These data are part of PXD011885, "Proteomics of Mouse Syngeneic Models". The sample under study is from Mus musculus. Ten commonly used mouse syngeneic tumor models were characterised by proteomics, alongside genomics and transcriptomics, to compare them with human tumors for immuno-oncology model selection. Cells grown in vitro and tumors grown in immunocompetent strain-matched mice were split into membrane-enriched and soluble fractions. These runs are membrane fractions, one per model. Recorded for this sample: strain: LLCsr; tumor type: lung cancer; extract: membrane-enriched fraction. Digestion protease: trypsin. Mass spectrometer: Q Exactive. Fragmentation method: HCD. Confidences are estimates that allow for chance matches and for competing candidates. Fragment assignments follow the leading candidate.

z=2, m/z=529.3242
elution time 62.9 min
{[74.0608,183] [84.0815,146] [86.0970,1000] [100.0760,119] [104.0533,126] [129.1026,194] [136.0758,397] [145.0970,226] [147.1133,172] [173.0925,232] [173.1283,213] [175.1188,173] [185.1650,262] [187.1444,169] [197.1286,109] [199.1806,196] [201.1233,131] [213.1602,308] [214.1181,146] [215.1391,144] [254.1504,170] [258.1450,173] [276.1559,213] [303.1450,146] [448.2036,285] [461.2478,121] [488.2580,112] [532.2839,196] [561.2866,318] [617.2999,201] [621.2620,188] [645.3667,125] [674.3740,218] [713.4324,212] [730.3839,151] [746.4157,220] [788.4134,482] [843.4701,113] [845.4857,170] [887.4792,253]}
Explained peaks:
175.12 → y1
461.25 → y4
532.28 → y5
645.37 → y6
746.42 → y7
845.49 → y8
213.16 → b2
185.17 → a2
74.06 → imm. T
86.10 → imm. L/I
Interpretation: VLVTLAAQSR
Chance of being right: 99%
Mods: none | Molecular formula: C46H84N14O14 | Precursor error: +4.4 ppm | Matched intensity: 32% | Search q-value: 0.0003 | Taxon: Mus musculus | Neutral mass: 1056.634 Da | Order not fixed by the main ion series: V1-L2, A7-S9
Likely co-fragmented peptide: ATVNLLGDEK [z=2] - y1 147.11, b2 173.09, y2 276.16, y4 448.20, y5 561.29, y6 674.37, y7 788.41, y8 887.48